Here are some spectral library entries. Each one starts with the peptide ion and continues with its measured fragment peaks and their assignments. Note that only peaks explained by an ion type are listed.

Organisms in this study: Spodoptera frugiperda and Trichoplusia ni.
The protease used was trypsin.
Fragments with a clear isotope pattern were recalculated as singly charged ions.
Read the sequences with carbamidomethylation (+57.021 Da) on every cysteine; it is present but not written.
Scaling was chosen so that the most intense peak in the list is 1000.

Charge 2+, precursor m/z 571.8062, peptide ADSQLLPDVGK
129.102 : 680 [y1-H2O]
130.086 : 306 [y1-NH3]
147.113 : 532 [y1]
159.077 : 180 [a2]
186.123 : 101 [y2-H2O]
187.071 : 344 [b2]
187.108 : 136 [y2-NH3]
204.134 : 319 [y2]
303.203 : 490 [y3]
312.155 : 359 [internal PDV]
326.172 : 170 [internal LPD]
329.180 : 96 [internal SQL]
369.175 : 66 [internal PDVG]
384.149 : 104 [b4-H2O]
418.232 : 99 [y4]
515.284 : 1000 [y5]
628.367 : 389 [y6]
741.452 : 241 [y7]
ID confidence: 0.99

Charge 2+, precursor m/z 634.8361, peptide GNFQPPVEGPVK
120.081 : 596 [Imm-F]
129.102 : 95 [y1-H2O]
130.086 : 40 [y1-NH3]
144.077 : 14 [a2]
147.113 : 80 [y1]
155.045 : 83 [b2-NH3]
155.081 : 20 [internal GP]
169.134 : 68 [internal PV-CO]
172.072 : 423 [b2]
195.113 : 12 [internal PP]
197.128 : 35 [internal PV]
201.123 : 28 [internal VE-CO]
229.119 : 11 [internal VE]
234.123 : 15 [internal NF-CO]
262.118 : 17 [internal NF]
276.134 : 213 [internal FQ]
291.145 : 25 [a3]
294.181 : 41 [internal PPV]
301.129 : 41 [b3-H2O]
302.113 : 73 [b3-NH3]
319.140 : 243 [b3]
326.171 : 27 [internal PVE]
343.234 : 48 [y3]
383.193 : 26 [internal PVEG]
400.255 : 195 [y4]
423.224 : 92 [internal PPVE]
429.187 : 12 [b4-H2O]
430.172 : 22 [b4-NH3]
480.246 : 55 [internal PPVEG]
511.289 : 29 [y5-H2O]
529.298 : 108 [y5]
628.367 : 33 [y6]
725.419 : 248 [y7]
804.460 : 61 [y8-H2O]
822.471 : 1000 [y8]
932.520 : 53 [y9-H2O]
933.505 : 83 [y9-NH3]
ID confidence: 0.99

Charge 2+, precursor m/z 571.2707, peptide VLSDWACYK
129.102 : 353 [y1-H2O]
130.086 : 151 [y1-NH3]
133.043 : 294 [Imm-C(cam)]
136.076 : 1000 [Imm-Y]
147.113 : 311 [y1]
159.091 : 187 [Imm-W]
185.165 : 967 [a2]
213.160 : 243 [b2]
310.177 : 159 [y2]
389.144 : 92 [internal SDW]
418.157 : 51 [internal WAC]
460.182 : 132 [internal SDWA]
470.207 : 274 [y3]
541.243 : 195 [y4]
727.322 : 215 [y5]
842.347 : 58 [y6]
929.381 : 338 [y7]
1042.466 : 58 [y8]
ID confidence: 0.99

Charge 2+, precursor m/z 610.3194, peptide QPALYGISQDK
129.102 : 482 [y1-H2O]
130.086 : 252 [y1-NH3]
136.076 : 288 [Imm-Y]
143.118 : 177 [internal GI-CO]
147.113 : 401 [y1]
157.134 : 355 [internal AL-CO]
169.097 : 72 [internal PA]
171.113 : 146 [internal GI]
185.128 : 67 [internal AL]
198.123 : 38 [a2]
201.123 : 44 [internal IS]
208.108 : 652 [b2-H2O]
209.092 : 193 [b2-NH3]
216.098 : 155 [internal SQ]
221.092 : 41 [internal YG]
226.118 : 132 [b2]
244.092 : 68 [internal QD]
244.129 : 80 [y2-H2O]
245.112 : 38 [y2-NH3]
258.144 : 81 [internal GIS]
262.140 : 566 [y2]
279.145 : 101 [b3-H2O]
280.128 : 110 [b3-NH3]
331.125 : 205 [internal SQD]
334.176 : 73 [internal LYG]
372.187 : 141 [y3-H2O]
373.171 : 214 [y3-NH3]
390.198 : 133 [y3]
392.229 : 107 [b4-H2O]
393.212 : 271 [b4-NH3]
405.214 : 68 [internal ALYG]
459.221 : 41 [y4-H2O]
460.203 : 56 [y4-NH3]
477.230 : 792 [y4]
555.293 : 75 [b5-H2O]
556.279 : 65 [b5-NH3]
590.315 : 154 [y5]
612.311 : 365 [b6-H2O]
647.336 : 1000 [y6]
725.398 : 242 [b7-H2O]
792.390 : 34 [y7-H2O]
810.398 : 727 [y7]
812.426 : 173 [b8-H2O]
923.481 : 129 [y8]
940.488 : 96 [b9-H2O]
994.517 : 263 [y9]
1055.514 : 219 [b10-H2O]
1073.528 : 45 [b10]
ID confidence: 0.99